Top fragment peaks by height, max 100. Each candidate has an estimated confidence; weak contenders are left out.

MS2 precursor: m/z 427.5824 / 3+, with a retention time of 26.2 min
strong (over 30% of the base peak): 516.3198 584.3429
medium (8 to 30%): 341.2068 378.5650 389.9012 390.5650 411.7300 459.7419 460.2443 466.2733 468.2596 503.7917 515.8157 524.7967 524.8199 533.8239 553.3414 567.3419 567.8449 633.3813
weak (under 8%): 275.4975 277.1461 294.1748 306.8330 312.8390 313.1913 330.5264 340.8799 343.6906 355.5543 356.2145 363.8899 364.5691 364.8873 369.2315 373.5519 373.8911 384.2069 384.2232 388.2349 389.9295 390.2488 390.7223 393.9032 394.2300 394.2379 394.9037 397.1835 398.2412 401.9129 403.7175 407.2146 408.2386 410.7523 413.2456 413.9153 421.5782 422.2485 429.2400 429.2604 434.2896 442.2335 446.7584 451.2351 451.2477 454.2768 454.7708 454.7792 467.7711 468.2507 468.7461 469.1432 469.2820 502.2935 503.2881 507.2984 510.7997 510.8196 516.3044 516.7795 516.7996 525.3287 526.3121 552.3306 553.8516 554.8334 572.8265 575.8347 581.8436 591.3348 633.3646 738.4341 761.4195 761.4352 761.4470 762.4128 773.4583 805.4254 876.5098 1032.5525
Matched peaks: [(633.3813, "y5"), (761.4352, "y6 +Q"), (515.8157, "y8 2+ +RL"), (584.3429, "y9 2+ +H"), (389.9012, "y9 3+"), (407.2146, "b3 +[+42.0106]-AHR"), (468.2507, "b7 2+"), (524.7967, "b8 2+ +L"), (507.2984, "y8-NH3 2+"), (575.8347, "y9-NH3 2+"), (502.2935, "b4-H2O"), (459.7419, "b7-NH3 2+"), (572.8265, "b9-NH3 2+"), (421.5782, "p-H2O 3+")]
What it could be:
1) [+42.0106]-AHRLQMRLLT, probability 99%
Modified residues: acetylation on the N-terminus | Formula: C55H97N19O14S | Error: +5.5 ppm | Intensity explained: 28% | Bonds covered: 7 of 9 | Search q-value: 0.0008 | Source protein: Haloacid dehalogenase-like hydrolase domain-containing protein 3 (Hdhd3, Q9CYW4) | Protein positions: 2-11 | Species: Mus musculus | Measured neutral mass: 1279.725 Da | Residues whose order the peaks leave open: M6-R7, L9-T10

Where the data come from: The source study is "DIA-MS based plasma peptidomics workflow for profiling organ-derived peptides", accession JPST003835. Sample organism: Mus musculus. Sample details: material: liver; extract: endogenous peptide extract. The workflow contained no protease digestion step. Which instrument? timsTOF HT.